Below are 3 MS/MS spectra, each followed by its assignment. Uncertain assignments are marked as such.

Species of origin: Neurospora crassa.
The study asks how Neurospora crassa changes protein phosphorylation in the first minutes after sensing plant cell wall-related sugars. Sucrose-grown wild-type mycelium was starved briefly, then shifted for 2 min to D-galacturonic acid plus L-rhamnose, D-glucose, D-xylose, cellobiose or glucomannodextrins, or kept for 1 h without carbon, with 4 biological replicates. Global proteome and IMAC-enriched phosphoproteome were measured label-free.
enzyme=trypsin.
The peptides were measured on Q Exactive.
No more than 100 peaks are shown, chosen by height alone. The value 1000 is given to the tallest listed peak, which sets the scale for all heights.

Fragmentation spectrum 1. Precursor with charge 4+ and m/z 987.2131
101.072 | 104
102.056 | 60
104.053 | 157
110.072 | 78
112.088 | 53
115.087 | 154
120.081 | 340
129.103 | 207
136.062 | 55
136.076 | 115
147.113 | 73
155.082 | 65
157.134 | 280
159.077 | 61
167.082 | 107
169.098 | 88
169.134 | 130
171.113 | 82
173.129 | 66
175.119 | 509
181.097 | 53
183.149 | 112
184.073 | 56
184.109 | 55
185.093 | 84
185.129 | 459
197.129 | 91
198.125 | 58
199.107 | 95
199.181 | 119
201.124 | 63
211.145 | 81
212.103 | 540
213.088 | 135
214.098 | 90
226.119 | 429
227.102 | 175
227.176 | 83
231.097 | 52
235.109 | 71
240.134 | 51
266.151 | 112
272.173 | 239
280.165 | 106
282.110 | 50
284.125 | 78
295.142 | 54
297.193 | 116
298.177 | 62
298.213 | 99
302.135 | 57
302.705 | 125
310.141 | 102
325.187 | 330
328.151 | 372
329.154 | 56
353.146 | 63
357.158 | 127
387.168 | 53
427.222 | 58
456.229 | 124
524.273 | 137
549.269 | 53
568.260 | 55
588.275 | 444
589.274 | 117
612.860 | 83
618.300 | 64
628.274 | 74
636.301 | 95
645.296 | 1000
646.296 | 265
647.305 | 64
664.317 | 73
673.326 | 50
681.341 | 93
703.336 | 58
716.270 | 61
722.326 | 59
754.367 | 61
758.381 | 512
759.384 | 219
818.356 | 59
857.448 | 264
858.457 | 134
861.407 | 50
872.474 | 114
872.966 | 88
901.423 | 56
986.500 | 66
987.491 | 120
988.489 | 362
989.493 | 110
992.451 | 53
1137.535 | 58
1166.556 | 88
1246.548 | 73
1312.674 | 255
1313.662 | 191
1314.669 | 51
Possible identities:
#1 AIIPET(ph)PVTEFEDTPVSPDASPQMPNIMVLGPSNDR with an M+1 precursor	40%
#2 AIIPETPVTEFEDT(ph)PVSPDASPQMPNIMVLGPSNDR with an M+1 precursor	5%
#3 AIIPETPVTEFEDTPVS(ph)PDASPQMPNIMVLGPSNDR with an M+1 precursor	5%
Neutral mass: 3944.823 Da (M+1 peak)
Peak annotations, assuming the first: 101.072 is imm Q, 102.056 is imm E, 104.053 is imm M, 112.088 is imm R-NH3, 120.081 is imm F, 157.134 is a2, 175.119 is y1, 185.129 is b2, 280.165 is internal PVT-H2O, 284.125 is internal PDA, 298.177 is internal PVT, 298.213 is b3, 325.187 is internal PNI, 357.158 is internal PQM, 427.222 is internal PVTE, 456.229 is internal MPNI, 568.260 is internal PQMPN, 588.275 is y5, 589.274 is y5 13C, 628.274 is y6-NH3, 645.296 is y6, 646.296 is y6 13C, 647.305 is y6 13C2, 681.341 is internal PQMPNI, 703.336 is internal PVTEFE, 758.381 is y7, 759.384 is y7 13C, 857.448 is y8, 858.457 is y8 13C, 1312.674 is y12

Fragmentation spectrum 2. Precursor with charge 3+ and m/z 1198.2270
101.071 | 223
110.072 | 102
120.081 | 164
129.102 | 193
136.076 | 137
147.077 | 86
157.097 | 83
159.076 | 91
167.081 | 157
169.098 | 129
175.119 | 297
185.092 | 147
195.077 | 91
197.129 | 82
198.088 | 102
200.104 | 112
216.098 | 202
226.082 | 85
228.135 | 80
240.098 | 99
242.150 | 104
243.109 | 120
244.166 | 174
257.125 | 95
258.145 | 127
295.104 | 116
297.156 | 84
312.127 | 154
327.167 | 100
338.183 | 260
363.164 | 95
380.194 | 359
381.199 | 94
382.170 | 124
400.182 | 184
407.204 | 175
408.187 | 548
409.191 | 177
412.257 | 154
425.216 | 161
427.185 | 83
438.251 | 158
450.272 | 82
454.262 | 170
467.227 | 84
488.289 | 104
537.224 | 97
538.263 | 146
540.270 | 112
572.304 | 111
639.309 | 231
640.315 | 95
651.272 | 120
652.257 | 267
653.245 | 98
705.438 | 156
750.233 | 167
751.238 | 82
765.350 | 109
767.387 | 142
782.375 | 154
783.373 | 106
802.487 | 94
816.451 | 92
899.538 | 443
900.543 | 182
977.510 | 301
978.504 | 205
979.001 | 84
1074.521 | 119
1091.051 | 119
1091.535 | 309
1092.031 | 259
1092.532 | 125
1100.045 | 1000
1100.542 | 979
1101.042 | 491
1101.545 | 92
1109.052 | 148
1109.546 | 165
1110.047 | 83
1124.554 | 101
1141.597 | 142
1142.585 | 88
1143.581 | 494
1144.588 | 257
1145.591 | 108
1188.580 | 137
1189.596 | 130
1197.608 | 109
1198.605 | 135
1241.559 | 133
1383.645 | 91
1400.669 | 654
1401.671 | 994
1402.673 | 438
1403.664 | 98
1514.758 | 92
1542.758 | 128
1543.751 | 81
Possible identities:
#1 TGVSQVSLGHPPDWQAQYPSSQPS(ph)PLQTAEYR with an M+1 precursor	90%
Source protein: S-adenosylmethionine-dependent methyltransferase-like protein (NCU00486, Q7RWU1)
Taxon: Neurospora crassa
Neutral mass: 3591.659 Da (M+1 peak)
Peak annotations: 101.071 is imm Q, 110.072 is imm H, 136.076 is imm Y, 159.076 is b2, 175.119 is y1, 258.145 is b3, 327.167 is b4-H2O, 338.183 is y2, 467.227 is y3, 538.263 is y4, 572.304 is b6, 639.309 is y5, 640.315 is y5 13C, 977.510 is y8, 1142.585 is b12-H2O, 1143.581 is b12-NH3, 1144.588 is b12-NH3 13C, 1145.591 is b12-NH3 13C2, 1241.559 is y10, 1542.758 is y14-H3PO4, 1543.751 is y14-H3PO4 13C

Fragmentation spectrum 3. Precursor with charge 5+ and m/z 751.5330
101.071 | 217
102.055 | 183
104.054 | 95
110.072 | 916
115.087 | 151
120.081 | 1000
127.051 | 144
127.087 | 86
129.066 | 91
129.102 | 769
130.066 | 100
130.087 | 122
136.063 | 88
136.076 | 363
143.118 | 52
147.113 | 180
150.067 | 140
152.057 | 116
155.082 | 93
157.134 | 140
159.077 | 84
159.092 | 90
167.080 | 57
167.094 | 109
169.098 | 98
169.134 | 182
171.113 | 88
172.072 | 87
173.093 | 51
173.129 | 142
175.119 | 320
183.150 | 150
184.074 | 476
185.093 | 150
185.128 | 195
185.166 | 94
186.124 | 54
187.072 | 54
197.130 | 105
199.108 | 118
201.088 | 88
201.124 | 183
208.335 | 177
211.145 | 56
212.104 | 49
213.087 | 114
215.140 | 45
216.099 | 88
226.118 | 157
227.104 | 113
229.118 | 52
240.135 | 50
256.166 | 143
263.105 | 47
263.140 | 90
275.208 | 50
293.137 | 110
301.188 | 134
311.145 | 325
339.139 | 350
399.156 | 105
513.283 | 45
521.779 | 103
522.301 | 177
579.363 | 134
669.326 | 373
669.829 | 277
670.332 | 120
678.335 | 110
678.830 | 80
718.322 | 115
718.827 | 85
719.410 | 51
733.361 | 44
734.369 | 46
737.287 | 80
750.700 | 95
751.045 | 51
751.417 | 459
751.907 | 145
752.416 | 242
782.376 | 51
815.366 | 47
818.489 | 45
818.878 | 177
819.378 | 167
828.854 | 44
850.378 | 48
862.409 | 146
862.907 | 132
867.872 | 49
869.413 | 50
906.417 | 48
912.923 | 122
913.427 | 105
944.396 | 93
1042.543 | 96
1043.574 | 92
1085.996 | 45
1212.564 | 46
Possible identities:
#1 GSGHPDADLM(ox)NNKLPEHTSPSDVRDSYTTEQT(ph)R with an M+2 precursor	25%
#2 GSGHPDADLM(ox)NNKLPEHTSPSDVRDSYT(ph)TEQTR with an M+2 precursor	20%
#3 GSGHPDADLM(ox)NNKLPEHTSPSDVRDSYTT(ph)EQTR with an M+2 precursor	20%
#4 GSGHPDADLM(ox)NNKLPEHTSPSDVRDS(ph)YTTEQTR with an M+2 precursor	20%
Source protein: MARVEL domain-containing protein (NCU03735, Q1K7X4)
Taxon: Neurospora crassa
Neutral mass: 3752.629 Da (M+2 peak)
Peak annotations, assuming the first: 101.071 is imm Q, 102.055 is imm E, 104.054 is imm M, 110.072 is imm H, 127.051 is b2-H2O, 136.076 is imm Y, 175.119 is y1, 184.074 is b3-H2O, 311.145 is a4, 339.139 is b4, 399.156 is y6-H2O²⁺, 669.326 is y11-H3PO4²⁺, 669.829 is y11-H3PO4²⁺ 13C, 670.332 is y11-H3PO4²⁺ 13C2, 718.322 is y11²⁺, 718.827 is y11²⁺ 13C, 737.287 is b8, 782.376 is b15²⁺, 818.878 is y14-H3PO4²⁺, 819.378 is y14-H3PO4²⁺ 13C, 850.378 is b9, 862.409 is y15-H3PO4²⁺, 862.907 is y15-H3PO4²⁺ 13C, 867.872 is y14²⁺, 906.417 is b17-H2O²⁺, 912.923 is y16-H3PO4²⁺, 913.427 is y16-H3PO4²⁺ 13C